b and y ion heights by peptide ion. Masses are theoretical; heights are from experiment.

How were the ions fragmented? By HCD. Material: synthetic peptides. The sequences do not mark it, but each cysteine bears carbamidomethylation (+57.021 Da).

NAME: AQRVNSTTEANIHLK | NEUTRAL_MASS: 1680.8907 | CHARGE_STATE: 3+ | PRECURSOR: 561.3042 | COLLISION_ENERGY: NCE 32
        mass    Intensity   assignment
--------------------------------------
     147.113          190         y(1)
     200.103           90         b(2)
     260.197          230         y(2)
     285.161          140      b(5)^2+
     312.695           30      y(5)^2+
     328.677          140      b(6)^2+
     348.214           90      y(6)^2+
     356.204          250         b(3)
     379.201           20      b(7)^2+
     397.256          420         y(3)
     429.725           20      b(8)^2+
     455.272          120         b(4)
     463.259          150      y(8)^2+
     494.246           60      b(9)^2+
     510.340          160         y(4)
     513.783           20      y(9)^2+
     529.765           20     b(10)^2+
     557.299           20     y(10)^2+
     569.315          490         b(5)
     586.786           30     b(11)^2+
     614.320           30     y(11)^2+
     624.383          420         y(5)
     643.328           20     b(12)^2+
     656.347          400         b(6)
     695.420         1000         y(6)
     711.858           60     b(13)^2+
     741.905           90     y(13)^2+
     757.395          370         b(7)
     805.934           50     y(14)^2+
     824.462          790         y(7)
     858.443          200         b(8)
     925.510          790         y(8)
     987.485          130         b(9)
    1026.558           70         y(9)
    1058.522           40        b(10)
    1113.590           30        y(10)
    1172.565           50        b(11)
    1285.650           50        b(12)

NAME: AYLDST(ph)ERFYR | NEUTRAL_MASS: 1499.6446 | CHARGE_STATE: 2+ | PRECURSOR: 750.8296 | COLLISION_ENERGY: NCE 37
        mass    Intensity   assignment
--------------------------------------
     175.119          670         y(1)
     235.108         1000         b(2)
     338.182          140         y(2)
     348.192           80         b(3)
     385.701          360      y(5)^2+
     463.219           90         b(4)
     485.251          330         y(3)
     641.352          130         y(4)
     770.394           80         y(5)
    1038.440          350         y(7)

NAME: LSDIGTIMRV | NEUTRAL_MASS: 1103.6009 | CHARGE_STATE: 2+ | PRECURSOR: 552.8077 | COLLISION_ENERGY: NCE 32
        mass    Intensity   assignment
--------------------------------------
     118.086           10         y(1)
     201.123          360         b(2)
     274.187           50         y(2)
     316.150          440         b(3)
     405.228           90         y(3)
     518.312          110         y(4)
     619.360          150         y(5)
     676.381         1000         y(6)
     789.465          320         y(7)
     904.492          530         y(8)
     991.524          320         y(9)

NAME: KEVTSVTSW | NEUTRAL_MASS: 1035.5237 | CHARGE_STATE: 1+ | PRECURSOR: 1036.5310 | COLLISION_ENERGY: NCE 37
        mass    Intensity   assignment
--------------------------------------
     205.097          534         y(1)
     258.145          875         b(2)
     292.129          398         y(2)
     357.213         1000         b(3)
     393.177          148         y(3)
     458.261          489         b(4)
     492.245          136         y(4)
     545.293          909         b(5)
     644.361          273         b(6)

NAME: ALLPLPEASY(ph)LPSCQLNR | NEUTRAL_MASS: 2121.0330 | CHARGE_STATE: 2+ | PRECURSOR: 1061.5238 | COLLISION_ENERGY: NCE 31
        mass    Intensity   assignment
--------------------------------------
     175.119           70         y(1)
     185.128          180         b(2)
     289.162           20         y(2)
     298.213           90         b(3)
     395.265          130         b(4)
     508.349           30         b(5)
     530.305           20         y(4)
     690.335           20         y(5)
     777.367           30         y(6)
     807.853         1000     y(13)^2+
     864.395           60     y(14)^2+
     874.420          610         y(7)
     912.921          220     y(15)^2+
     969.463           80     y(16)^2+
     987.504          210         y(8)
    1230.534          120         y(9)
    1317.566          210        y(10)
    1388.603          220        y(11)
    1614.698          380        y(13)
    1824.835           30        y(15)

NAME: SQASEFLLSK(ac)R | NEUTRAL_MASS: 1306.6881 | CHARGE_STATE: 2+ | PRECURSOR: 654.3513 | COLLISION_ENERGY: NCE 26
        mass    Intensity   assignment
--------------------------------------
     175.119           90         y(1)
     216.098         1000         b(2)
     287.135          420         b(3)
     345.224          110         y(2)
     374.167           80         b(4)
     432.257          630         y(3)
     503.210           70         b(5)
     545.341          560         y(4)
     546.806           20      y(9)^2+
     610.835           20     y(10)^2+
     650.278           70         b(6)
     658.425          440         y(5)
     763.362           80         b(7)
     805.493          590         y(6)
     876.446           50         b(8)
     934.536          290         y(7)
    1021.568          620         y(8)
    1092.605          950         y(9)